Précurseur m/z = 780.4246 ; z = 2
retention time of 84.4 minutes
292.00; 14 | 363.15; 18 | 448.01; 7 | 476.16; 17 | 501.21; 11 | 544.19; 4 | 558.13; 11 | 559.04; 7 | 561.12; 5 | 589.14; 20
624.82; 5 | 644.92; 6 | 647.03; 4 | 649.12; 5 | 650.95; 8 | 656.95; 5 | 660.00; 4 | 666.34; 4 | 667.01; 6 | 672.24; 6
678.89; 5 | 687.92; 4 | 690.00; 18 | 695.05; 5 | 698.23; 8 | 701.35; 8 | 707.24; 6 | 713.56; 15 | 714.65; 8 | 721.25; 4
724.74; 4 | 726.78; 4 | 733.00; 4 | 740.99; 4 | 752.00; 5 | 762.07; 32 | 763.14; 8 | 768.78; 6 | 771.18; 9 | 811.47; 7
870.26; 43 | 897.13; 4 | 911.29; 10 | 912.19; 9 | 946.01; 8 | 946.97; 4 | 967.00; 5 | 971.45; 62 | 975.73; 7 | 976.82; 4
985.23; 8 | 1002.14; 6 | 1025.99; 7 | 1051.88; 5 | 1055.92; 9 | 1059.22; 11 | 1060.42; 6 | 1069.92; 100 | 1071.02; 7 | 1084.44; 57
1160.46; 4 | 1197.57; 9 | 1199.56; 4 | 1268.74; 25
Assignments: 870.26 [y8] | 971.45 [y9] | 1084.44 [y10] | 1197.57 [y11] | 1268.74 [y12] | 292.00 [b2] | 363.15 [b3] | 476.16 [b4] | 589.14 [b5] | 1199.56 [b11] | 672.24 [b6-H2O] | 448.01 [a4] | 561.12 [a5] | 690.00 [y13-H2O^2+ or b6] | 771.18 [p-H2O^2+]
Best candidate: YQAIITPIDIAGER, 99%
Mods: none
Molecular formula: C70H114N18O22
Calculated mass: 1558.8355 Da
Mass error: -0.6 ppm
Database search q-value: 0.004

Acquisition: Enzymatic digestion was performed using trypsin. Instrument: Orbitrap Fusion Lumos; fragmentation: CID. Fragments were measured at unit resolution, so match them within 0.5 m/z.